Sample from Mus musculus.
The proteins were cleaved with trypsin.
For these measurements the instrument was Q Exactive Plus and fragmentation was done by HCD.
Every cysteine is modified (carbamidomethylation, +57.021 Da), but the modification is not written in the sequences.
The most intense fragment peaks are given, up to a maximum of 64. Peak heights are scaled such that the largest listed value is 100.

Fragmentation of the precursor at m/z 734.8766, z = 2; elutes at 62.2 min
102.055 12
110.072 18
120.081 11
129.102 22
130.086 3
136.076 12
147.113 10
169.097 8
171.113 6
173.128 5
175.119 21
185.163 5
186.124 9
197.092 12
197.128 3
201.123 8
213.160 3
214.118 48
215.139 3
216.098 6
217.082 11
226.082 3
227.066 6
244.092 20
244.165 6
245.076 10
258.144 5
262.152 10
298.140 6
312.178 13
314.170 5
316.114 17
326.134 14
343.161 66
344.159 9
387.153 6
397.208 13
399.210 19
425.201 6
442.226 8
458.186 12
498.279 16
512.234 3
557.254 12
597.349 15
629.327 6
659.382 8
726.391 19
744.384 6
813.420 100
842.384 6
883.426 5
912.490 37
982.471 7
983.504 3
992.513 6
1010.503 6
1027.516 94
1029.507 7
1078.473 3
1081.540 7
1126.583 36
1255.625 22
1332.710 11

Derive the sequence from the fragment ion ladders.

With a charge of 2+, the precursor at m/z 734.8766 amounts to 1467.739 Da as a neutral molecule.

Stepping through the y ions from the C-terminus, beginning from water plus a proton (19.018):
y1 175.119: +156.101 = R
y2 262.152: +87.033 = S
y3 399.210: +137.058 = H
y4 498.279: +99.069 = V
y5 597.349: +99.070 = V
y6 726.391: +129.042 = E
y7 813.420: +87.029 = S
y8 912.490: +99.070 = V
y9 1027.516: +115.026 = D
y10 1126.583: +99.067 = V
y11 1255.625: +129.042 = E
Whole peptide (MH+) minus the last y ion: 213.12 = a gap (could be G + R, or N + V, in either order)

b ladder (N-terminus first), start = proton (1.007):
b2 214.118: +213.111 = a gap (could be G + R, or N + V, in either order)
b3 343.161: +129.043 = E
b4 442.226: +99.065 = V
b5 557.254: +115.028 = D

Partial sequence: <213.111>EVDVSEVVHSR.

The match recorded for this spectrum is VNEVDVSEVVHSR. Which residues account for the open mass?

213.111 Da is VN, whose residues add up to 213.111.
Total: 1467.732 Da calculated, 1467.739 Da from the precursor.

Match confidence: 0.99
Assignments:
- 102.055: E immonium
- 110.072: H immonium
- 175.119: y1
- 186.124: a2
- 197.092: b2-NH3
- 214.118: b2
- 216.098: NE-CO internal
- 217.082: SE internal
- 226.082: NE-H2O internal
- 244.092: NE internal
- 262.152: y2
- 314.170: VDV internal
- 326.134: b3-NH3
- 343.161: b3
- 399.210: y3
- 425.201: b4-NH3
- 442.226: b4
- 458.186: NEVD internal
- 498.279: y4
- 557.254: b5
- 597.349: y5
- 726.391: y6
- 813.420: y7
- 912.490: y8
- 1027.516: y9
- 1126.583: y10
- 1255.625: y11